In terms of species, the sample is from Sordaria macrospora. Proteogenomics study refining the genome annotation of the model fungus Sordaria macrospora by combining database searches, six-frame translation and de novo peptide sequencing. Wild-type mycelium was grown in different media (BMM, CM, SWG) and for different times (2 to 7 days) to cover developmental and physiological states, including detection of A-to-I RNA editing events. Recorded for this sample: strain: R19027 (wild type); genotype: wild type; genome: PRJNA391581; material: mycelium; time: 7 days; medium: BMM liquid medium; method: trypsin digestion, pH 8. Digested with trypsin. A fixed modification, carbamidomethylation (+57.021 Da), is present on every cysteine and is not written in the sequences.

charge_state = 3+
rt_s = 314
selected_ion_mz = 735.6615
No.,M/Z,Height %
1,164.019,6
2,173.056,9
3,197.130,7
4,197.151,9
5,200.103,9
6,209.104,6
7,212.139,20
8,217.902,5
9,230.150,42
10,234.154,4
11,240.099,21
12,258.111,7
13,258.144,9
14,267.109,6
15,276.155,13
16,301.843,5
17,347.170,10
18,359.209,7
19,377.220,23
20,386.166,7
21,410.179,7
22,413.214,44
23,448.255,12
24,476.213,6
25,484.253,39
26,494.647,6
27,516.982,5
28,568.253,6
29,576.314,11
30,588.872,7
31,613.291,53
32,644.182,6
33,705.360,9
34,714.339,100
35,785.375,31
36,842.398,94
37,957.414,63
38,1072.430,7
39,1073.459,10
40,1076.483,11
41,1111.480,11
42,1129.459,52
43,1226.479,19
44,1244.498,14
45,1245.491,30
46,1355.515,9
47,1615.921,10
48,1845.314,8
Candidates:
  TKFAQEQQDGDDGATEAHEK 0.99
Modifications: none; Monoisotopic mass: 2203.9618 Da; Mass error: +0.4 ppm; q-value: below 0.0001; Species: Sordaria macrospora; Observed mass: 2203.963 Da
Ions assigned:
  173.06 int. DG
  200.10 int. AQ
  209.10 int. AH
  212.14 b2-H2O
  230.15 b2
  258.14 y2-H2O
  267.11 int. HE
  276.16 y2
  347.17 int. FAQ
  359.21 b3-H2O
  377.22 b3
  386.17 int. QEQ
  413.21 y3
  448.26 b4
  476.21 int. FAQE
  484.25 y4
  576.31 b5
  613.29 y5
  705.36 b6
  714.34 y6
  785.38 y7
  842.40 y8
  957.41 y9
  1076.48 b9
  1111.48 y11-H2O
  1129.46 y11
  1226.48 y12-H2O
  1244.50 y12
  1355.52 y13-NH3